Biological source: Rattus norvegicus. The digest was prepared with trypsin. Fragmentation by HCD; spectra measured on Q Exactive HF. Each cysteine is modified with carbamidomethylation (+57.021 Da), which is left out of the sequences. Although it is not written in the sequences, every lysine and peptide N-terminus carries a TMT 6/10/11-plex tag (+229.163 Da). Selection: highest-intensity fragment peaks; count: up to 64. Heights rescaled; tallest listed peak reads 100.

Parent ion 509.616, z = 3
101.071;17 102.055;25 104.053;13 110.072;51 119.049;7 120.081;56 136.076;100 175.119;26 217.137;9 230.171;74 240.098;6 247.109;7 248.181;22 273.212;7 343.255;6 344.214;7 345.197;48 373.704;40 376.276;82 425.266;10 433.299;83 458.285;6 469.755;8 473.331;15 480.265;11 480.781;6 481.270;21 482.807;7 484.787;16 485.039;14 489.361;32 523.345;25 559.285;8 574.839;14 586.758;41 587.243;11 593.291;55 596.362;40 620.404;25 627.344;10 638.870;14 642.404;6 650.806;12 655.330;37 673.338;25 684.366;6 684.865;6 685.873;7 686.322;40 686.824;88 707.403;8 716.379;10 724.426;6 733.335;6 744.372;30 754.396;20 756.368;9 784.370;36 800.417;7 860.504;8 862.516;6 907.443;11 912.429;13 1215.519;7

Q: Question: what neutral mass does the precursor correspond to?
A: 1525.826 Da [(m/z − 1.00728) × 3].

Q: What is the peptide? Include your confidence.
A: DVDNAYMIK - 0.99

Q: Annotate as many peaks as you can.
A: 376.28 [y1], 489.36 [y2], 620.40 [y3], 345.20 [b1], 559.29 [b3], 673.34 [b4], 744.37 [b5], 907.44 [b6], 655.33 [b4-H2O], 716.38 [a5], 104.05 [immonium M], 136.08 [immonium Y], 230.17 [whole tag]

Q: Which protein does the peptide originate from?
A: Keratin, type II cytoskeletal 2 epidermal (KRT2, P35908, Homo sapiens), residues 288 to 296.

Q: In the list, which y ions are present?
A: y1, y2 and y3.